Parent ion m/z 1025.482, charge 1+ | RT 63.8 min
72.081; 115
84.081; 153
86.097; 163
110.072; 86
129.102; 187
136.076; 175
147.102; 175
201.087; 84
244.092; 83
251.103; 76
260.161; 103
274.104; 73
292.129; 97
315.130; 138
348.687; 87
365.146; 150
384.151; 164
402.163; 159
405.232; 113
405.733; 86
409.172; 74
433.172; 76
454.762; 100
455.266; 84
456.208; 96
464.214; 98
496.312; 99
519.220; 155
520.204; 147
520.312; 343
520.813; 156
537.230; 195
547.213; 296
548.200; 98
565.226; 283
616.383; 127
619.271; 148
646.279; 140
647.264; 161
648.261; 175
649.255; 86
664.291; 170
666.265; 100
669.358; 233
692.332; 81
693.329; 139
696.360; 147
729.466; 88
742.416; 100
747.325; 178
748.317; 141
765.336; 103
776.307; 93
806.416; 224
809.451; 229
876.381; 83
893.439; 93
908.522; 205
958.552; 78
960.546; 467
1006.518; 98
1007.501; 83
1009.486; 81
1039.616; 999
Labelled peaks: {"imm. V": 72.081, "imm. L/I": 86.097, "imm. Y": 136.076, "b2": 201.087, "b3": 315.130, "int(NSY)": 365.146, "b4-H2O": 384.151, "b4": 402.163, "int(NSYV)": 464.214, "a5": 537.230, "b5-H2O": 547.213, "b5-NH3": 548.200, "b5": 565.226, "b6-H2O": 646.279, "b6-NH3": 647.264, "b6": 664.291, "b7-NH3": 776.307, "b8-H2O": 876.381}
Hits:
1) AENSYVETL - 98%
Formula: C44H68N10O18
Intensity explained: 28%
Bond coverage: 5 of 8
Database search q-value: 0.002
From protein: U3 small nucleolar RNA-interacting protein 2 (RRP9, O43818)
Species: Homo sapiens
Order not shown by the fragments: A1-E2, E7-L9

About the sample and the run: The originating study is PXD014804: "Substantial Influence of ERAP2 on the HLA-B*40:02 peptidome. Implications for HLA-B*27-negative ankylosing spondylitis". organism=Homo sapiens. Conditions of this sample: strain: HMy2.C1R transfected with HLA-B*40:02; material: B lymphoblastoid cells; extract: HLA class I-bound peptides (W6/32 immunoaffinity, acid elution). The peptides were analyzed without enzymatic digestion. Precursors were fragmented using HCD; instrument: Q Exactive.